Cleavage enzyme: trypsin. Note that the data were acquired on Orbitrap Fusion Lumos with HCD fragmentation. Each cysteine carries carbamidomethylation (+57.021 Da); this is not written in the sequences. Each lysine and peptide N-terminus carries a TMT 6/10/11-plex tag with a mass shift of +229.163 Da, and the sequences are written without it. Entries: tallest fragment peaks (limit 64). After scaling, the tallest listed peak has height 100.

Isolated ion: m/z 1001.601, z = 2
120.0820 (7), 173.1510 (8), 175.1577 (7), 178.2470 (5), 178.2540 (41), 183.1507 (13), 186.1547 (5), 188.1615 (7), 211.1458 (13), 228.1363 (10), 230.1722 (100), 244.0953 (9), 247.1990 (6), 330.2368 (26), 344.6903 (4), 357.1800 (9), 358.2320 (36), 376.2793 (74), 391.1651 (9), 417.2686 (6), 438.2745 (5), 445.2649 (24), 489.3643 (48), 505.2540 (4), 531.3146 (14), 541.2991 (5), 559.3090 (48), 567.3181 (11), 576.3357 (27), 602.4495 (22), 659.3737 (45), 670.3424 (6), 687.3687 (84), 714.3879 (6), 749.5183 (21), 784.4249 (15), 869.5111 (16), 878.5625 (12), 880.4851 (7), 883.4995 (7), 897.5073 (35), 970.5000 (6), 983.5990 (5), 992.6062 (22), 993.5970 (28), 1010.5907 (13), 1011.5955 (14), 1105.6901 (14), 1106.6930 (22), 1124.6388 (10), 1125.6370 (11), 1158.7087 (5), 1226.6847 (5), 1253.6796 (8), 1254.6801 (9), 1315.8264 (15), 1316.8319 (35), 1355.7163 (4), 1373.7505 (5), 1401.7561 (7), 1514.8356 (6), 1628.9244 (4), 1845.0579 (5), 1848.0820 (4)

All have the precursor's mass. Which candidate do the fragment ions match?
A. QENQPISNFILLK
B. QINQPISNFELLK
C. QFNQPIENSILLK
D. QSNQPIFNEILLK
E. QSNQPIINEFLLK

Answer E: QSNQPIINEFLLK.

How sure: 0.99
Annotation: imm(F) 120.08; PI-CO internal 183.15; PI internal 211.15; IN internal 228.14; cleaved tag 230.17; NE internal 244.10; a1 330.24; INE internal 357.18; b1 358.23; y1 376.28; NEF internal 391.17; a2 417.27; PIIN internal 438.27; b2 445.26; y2 489.36; a3 531.31; b3-H2O 541.30; b3 559.31; PIINE internal 567.32; y3 602.45; a4 659.37; b4-NH3 670.34; b4 687.37; PIINEF internal 714.39; y4 749.52; b5 784.42; a6 869.51; y5 878.56; b6-NH3 880.49; b6 897.51; y6 992.61; b7 1010.59; b7 isotope 1011.60; y7 1105.69; b8 1124.64; b8 isotope 1125.64; b9 1253.68; b9 isotope 1254.68; y9 1315.83